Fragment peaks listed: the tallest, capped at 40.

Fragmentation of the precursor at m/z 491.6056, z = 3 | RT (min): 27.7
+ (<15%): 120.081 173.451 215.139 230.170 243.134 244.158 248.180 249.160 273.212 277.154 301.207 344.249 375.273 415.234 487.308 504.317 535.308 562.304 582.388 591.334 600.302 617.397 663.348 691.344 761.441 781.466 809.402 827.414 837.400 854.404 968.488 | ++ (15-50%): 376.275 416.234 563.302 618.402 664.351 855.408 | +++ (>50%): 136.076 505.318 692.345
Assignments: 692.345 = b4; 505.318 = y2; 136.076 = immonium Y; 376.275 = y1; 416.234 = b2; 563.302 = b3; 618.402 = y3; 855.408 = b5; 664.351 = a4; 827.414 = a5; 230.170 = whole tag; 487.308 = y2-H2O; 781.466 = y4; 535.308 = a3; 249.160 = int YL-CO; 301.207 = b1; 244.158 = y2-H2O++; 120.081 = immonium F; 215.139 = int LE-CO; 273.212 = a1; 837.400 = b5-H2O; 243.134 = int LE; 968.488 = b6; 277.154 = int YL
Best match: [TMT6plex]-ADFEYLEK[TMT6plex]
How sure: high
Mods: a TMT 6/10/11-plex tag on the N-terminus and a TMT 6/10/11-plex tag on K8
Chemical formula: C63[13C]8H107N11[15N]2O20
Precursor mass error: -1.0 ppm
Matched intensity: 94%
Backbone bonds with an ion: 7 of 7
Order not fixed by the main ion series: none

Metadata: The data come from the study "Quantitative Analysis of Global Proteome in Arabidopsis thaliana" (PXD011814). In terms of species, the sample is from Arabidopsis thaliana. The sample was digested using trypsin. MS instrument: Q Exactive | fragmentation: HCD.